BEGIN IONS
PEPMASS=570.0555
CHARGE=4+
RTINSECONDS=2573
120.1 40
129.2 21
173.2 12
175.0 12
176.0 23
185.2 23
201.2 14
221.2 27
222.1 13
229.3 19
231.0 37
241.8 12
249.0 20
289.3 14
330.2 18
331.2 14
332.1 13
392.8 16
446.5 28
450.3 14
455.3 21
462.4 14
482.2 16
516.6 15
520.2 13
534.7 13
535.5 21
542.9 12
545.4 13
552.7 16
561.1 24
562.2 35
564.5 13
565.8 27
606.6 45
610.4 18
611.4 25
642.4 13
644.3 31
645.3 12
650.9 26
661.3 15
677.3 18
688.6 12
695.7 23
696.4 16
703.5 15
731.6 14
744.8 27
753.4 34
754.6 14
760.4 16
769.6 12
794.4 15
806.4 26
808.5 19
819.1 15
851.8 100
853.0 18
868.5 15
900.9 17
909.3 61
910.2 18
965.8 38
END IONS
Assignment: FTVIDPVDTHKDLADKHGLR (confidence 0.99)
Modified residues: none
Calculated mass: 2276.1913 Da
Error: +0.7 ppm
Share of listed intensity explained: 39%
Observed mass: 2276.193 Da
Ion assignments:
y1 175.0
y4 482.2
y4 2+ 241.8
y5 610.4
y13 2+ 753.4
y15 2+ 851.8
y16 3+ 606.6
y17 2+ 965.8
y17 3+ 644.3
b2 249.0
b3-H2O 330.2
a2 221.2
b2-H2O or b4 2+ 231.0
y16 2+ or y8 909.3
prec-H2O 4+ 565.8
imm. F 120.1

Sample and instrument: Sampled organism(s): Methylorubrum extorquens PA1. Conditions of this sample: strain: PA1; material: bacterial cells. Digested with trypsin. Run on Orbitrap Fusion, fragmented with HCD. Fragment m/z values are accurate only to about 0.5.